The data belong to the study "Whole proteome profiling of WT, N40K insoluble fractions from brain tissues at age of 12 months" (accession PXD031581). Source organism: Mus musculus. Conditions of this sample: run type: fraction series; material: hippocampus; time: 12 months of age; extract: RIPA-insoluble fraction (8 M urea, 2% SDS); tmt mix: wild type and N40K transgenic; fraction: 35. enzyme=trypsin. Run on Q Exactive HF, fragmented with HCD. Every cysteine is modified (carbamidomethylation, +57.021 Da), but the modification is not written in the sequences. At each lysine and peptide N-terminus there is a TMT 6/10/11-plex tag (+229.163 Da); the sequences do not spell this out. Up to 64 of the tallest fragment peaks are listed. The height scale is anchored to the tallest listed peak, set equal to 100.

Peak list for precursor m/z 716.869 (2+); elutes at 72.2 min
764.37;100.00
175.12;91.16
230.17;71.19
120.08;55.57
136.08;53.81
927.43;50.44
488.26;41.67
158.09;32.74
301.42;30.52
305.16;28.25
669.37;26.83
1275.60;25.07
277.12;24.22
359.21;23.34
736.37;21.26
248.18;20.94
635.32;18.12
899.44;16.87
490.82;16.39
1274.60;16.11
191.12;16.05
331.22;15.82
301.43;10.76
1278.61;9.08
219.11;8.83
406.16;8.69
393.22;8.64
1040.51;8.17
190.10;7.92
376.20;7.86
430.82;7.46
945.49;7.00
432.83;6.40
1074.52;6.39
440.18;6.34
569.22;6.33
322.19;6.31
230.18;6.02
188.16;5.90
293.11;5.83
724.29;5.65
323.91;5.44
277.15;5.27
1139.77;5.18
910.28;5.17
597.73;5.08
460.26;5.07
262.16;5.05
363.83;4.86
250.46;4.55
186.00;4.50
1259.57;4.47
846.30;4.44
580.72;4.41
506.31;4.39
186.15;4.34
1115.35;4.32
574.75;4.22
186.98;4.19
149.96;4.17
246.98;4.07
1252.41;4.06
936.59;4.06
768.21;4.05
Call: EEFEYIAFR
Confidence: 0.99
Calculated mass: 1431.7237 Da
Organism: Mus musculus
Measured neutral mass: 1431.723 Da
Ion assignments: 120.08 is imm. F; 136.08 is imm. Y; 158.09 is y1-NH3; 175.12 is y1; 191.12 is int. AF-CO; 219.11 is int. AF; 230.17 is whole tag; 277.12 is int. EF; 277.15 is int. YI; 293.11 is int. EY; 305.16 is y2-NH3; 322.19 is y2; 331.22 is a1; 359.21 is b1; 376.20 is y3-NH3; 393.22 is y3; 406.16 is int. EFE; 440.18 is int. FEY; 460.26 is a2; 488.26 is b2; 506.31 is y4; 569.22 is int. EFEY; 635.32 is b3; 669.37 is y5; 736.37 is a4; 764.37 is b4; 899.44 is a5; 927.43 is b5; 945.49 is y7; 1040.51 is b6; 1074.52 is y8